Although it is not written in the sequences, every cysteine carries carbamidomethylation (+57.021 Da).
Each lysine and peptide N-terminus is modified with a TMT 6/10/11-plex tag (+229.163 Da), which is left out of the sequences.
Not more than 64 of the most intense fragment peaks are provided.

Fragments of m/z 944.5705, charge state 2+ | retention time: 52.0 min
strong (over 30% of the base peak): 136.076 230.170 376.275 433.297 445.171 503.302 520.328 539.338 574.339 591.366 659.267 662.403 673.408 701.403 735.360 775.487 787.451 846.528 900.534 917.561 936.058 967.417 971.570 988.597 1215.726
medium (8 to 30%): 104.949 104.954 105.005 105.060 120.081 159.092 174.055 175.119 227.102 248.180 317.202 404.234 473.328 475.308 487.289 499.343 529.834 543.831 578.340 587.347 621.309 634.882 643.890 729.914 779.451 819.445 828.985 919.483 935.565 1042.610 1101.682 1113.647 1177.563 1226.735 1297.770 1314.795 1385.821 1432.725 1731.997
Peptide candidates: {"SSVAVNLAAALAASGK": 0.99}
Modified residues: only the fixed ones | Chemical formula: C77[13C]8H148N20[15N]2O25 | Error: +3.7 ppm | Backbone bonds with an ion: 15 of 15 | Protein match: Iron-sulfur cluster carrier protein (DQK91_06910, A0A6P1ZIJ5) | Protein positions: 50-65 | Organism: Oceanidesulfovibrio marinus | Observed mass: 1887.126 Da
Assignments:
376.275	y1
433.297	y2
520.328	y3
591.366	y4
662.403	y5
775.487	y6
846.528	y7
917.561	y8
988.597	y9
1101.682	y10
1215.726	y11
1314.795	y12
1385.821	y13
317.202	b1
404.234	b2
503.302	b3
574.339	b4
673.408	b5
787.451	b6
900.534	b7
971.570	b8
1042.610	b9
1113.647	b10
1226.735	b11
1297.770	b12
475.308	a3
935.565	p-H2O^2+
936.058	p-NH3^2+
230.170	intact tag

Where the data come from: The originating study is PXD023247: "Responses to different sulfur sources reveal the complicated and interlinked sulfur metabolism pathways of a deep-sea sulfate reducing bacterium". The analysed material came from Oceanidesulfovibrio marinus. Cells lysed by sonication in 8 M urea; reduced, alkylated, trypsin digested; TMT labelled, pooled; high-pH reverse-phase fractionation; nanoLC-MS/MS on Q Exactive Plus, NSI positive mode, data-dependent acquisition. Sample conditions: run type: fraction series; strain: CS1; material: cells. Protein digestion was performed with trypsin. Data were collected with HCD fragmentation on Q Exactive Plus.